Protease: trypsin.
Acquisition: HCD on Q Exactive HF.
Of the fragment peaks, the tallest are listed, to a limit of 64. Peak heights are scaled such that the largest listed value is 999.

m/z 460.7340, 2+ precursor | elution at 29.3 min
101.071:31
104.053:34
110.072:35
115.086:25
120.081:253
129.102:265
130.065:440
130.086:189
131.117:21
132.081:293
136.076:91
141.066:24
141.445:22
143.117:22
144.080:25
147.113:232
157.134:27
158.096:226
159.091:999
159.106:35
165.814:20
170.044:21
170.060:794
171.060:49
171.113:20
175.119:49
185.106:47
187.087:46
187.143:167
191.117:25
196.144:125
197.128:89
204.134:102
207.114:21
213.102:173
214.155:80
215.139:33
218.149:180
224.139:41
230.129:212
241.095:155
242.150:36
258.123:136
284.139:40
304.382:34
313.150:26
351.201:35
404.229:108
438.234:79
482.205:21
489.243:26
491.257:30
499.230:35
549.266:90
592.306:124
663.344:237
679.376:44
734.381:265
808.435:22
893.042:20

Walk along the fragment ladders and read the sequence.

For precursor m/z 460.7340 and charge 2+: neutral mass 919.453 Da.

y ions read from the C-terminal end; the starting point is water plus a proton (19.018):
y1 147.113: +128.095 = K
y2 218.149: +71.036 = A
y3 404.229: +186.080 = W
y4 491.257: +87.028 = S
y5 592.306: +101.049 = T
y6 663.344: +71.038 = A
y7 734.381: +71.037 = A
Remaining mass between the last y ion and MH+: 186.08 = W

For the matched peptide, WAATSWAK, the calculated mass is 919.455 Da.

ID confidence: 0.99
Peak assignments:
| m/z | ion |
|---|---|
| 147.113 | y1 |
| 218.149 | y2 |
| 404.229 | y3 |
| 491.257 | y4 |
| 592.306 | y5 |
| 663.344 | y6 |
| 734.381 | y7 |
| 258.123 | b2 |
| 129.102 | y1-H2O |
| 130.086 | y1-NH3 |
| 499.230 | b5-H2O |
| 230.129 | a2 |
| 159.091 | Imm-W |